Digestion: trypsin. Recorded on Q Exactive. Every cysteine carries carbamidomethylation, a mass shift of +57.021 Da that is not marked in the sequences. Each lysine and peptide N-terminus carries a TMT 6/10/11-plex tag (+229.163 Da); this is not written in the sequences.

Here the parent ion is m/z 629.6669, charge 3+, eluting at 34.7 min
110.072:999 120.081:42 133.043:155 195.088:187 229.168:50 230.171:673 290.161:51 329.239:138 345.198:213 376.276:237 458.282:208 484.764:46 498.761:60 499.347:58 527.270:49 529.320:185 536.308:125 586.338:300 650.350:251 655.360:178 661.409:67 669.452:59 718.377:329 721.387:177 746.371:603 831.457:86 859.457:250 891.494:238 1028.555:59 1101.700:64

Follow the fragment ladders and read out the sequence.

The precursor is at m/z 629.6669, its charge is 3+, and its neutral mass is 1885.979 Da.

y series, C-terminal residue first, counted from water plus a proton (19.018):
y1 376.276: +357.258 = K(+229.16)
y2 536.308: +160.032 = C(+57.02)
y3 650.350: +114.042 = N
y4 721.387: +71.037 = A
y6 891.494: +170.107 = possibly A + V, or G + L/I (order not shown)
y7 1028.555: +137.061 = H
Remaining mass between the last y ion and MH+: 858.43 = residues not identified by this step

Starting from a proton (1.007), the b series reads from the N-terminus:
b1 345.198: +344.191 = D with the terminal +229.16
b2 458.282: +113.084 = L/I
b3 529.320: +71.038 = A
b4 586.338: +57.018 = G
b5 746.371: +160.033 = C(+57.02)
b6 859.457: +113.086 = L/I

From these steps alone: DLAGCLH[gap 170.107]ANCK. Each L may be isoleucine.

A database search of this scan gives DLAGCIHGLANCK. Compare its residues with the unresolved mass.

170.107: GL, 170.106 by calculation
Total: 1885.991 Da calculated, 1885.979 Da from the precursor.

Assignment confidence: almost certain, 99%
Ion assignments:
  110.072 imm. H
  133.043 imm. C(cam)
  195.088 int HG
  230.171 intact tag
  345.198 b(1)
  376.276 y(1)
  458.282 b(2)
  498.761 b(7)^2+
  527.270 b(8)^2+
  529.320 b(3)
  536.308 y(2)
  586.338 b(4)
  650.350 y(3)
  718.377 a(5)
  721.387 y(4)
  746.371 b(5)
  831.457 a(6)
  859.457 b(6)
  891.494 y(6)
  1028.555 y(7)